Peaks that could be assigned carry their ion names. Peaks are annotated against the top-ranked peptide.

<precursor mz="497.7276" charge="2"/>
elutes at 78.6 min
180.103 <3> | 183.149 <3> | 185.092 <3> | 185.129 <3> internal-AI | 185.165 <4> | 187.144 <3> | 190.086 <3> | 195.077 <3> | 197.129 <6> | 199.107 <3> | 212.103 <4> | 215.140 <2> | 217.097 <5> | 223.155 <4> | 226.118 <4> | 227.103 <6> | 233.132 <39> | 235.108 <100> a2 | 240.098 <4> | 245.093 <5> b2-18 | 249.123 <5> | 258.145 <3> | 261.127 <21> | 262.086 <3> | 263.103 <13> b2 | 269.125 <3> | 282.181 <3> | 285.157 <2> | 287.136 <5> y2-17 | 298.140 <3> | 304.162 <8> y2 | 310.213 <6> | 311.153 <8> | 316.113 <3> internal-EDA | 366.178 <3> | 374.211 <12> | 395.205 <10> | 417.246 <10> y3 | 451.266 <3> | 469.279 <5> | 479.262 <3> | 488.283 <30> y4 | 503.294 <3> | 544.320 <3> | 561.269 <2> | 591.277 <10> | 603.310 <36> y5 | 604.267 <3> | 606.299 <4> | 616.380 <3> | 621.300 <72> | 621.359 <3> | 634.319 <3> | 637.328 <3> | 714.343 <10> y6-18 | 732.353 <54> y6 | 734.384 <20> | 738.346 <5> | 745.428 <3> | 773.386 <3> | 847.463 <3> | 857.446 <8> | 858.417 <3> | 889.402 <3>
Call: DFEDAIER (very strong)
Modifications: none
Formula: C42H63N11O17
Calculated mass: 993.4403 Da
Share of listed intensity explained: 44%
Bond coverage: 5 of 7
Protein match: ATP-dependent zinc metalloprotease FtsH (ftsH-1, Q8KG41)
Protein's organism: Chlorobaculum tepidum
Measured neutral mass: 993.441 Da
Residues the ladder does not order: D1-F2, E7-R8
Probably co-isolated: M(ox)IIPEYGR (2+, m/z 497.75): b2 261.127, b3 374.211, y3 395.205, y5 621.300, y6 734.384, y7 847.463

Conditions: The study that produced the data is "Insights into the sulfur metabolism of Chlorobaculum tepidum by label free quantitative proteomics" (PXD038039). Species sampled: Chlorobaculum tepidum TLS. Protease for the digest: trypsin. Fragmentation was done with HCD.